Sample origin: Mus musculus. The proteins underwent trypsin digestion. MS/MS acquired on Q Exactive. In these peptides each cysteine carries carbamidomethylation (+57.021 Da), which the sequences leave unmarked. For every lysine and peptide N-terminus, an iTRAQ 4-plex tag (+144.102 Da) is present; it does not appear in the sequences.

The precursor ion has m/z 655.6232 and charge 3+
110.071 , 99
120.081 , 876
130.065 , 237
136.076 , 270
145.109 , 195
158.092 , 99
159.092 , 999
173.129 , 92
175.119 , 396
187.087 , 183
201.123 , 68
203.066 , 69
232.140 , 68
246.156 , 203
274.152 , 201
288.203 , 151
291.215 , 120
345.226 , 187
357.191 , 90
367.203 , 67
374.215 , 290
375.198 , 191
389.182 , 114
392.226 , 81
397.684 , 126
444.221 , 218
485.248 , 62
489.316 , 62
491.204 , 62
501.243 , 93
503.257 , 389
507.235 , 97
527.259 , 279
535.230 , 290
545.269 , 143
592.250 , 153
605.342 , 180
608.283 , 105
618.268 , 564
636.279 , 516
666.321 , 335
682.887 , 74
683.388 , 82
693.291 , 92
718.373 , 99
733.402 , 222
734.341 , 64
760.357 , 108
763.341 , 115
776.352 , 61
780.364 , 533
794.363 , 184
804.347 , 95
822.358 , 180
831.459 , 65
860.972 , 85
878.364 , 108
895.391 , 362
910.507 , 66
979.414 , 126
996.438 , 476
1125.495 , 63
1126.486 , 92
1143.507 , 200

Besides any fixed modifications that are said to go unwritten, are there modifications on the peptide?
Negative.

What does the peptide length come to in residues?
14 residues in total.

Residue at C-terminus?
Arginine, written R.

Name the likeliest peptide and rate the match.
1) ETCTWFTDNYEQAR | 0.99

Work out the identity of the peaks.
imm F	120.081
imm Y	136.076
whole tag	145.109
y1-NH3	158.092
imm W	159.092
y1	175.119
y2	246.156
b1	274.152
b2-H2O	357.191
y3	374.215
b2	375.198
y4-H2O	485.248
y4	503.257
a3	507.235
b3	535.230
a4	608.283
b4-H2O	618.268
b4	636.279
y5	666.321
y6-NH3	763.341
y6	780.364
a5	794.363
b5-H2O	804.347
b5	822.358
y7-NH3	878.364
y7	895.391
y8-NH3	979.414
y8	996.438
y9-H2O	1125.495
y9-NH3	1126.486
y9	1143.507

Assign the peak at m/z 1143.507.
The signal at m/z 1143.507 corresponds to y9, namely the last 9 residues (FTDNYEQAR), charge 1+.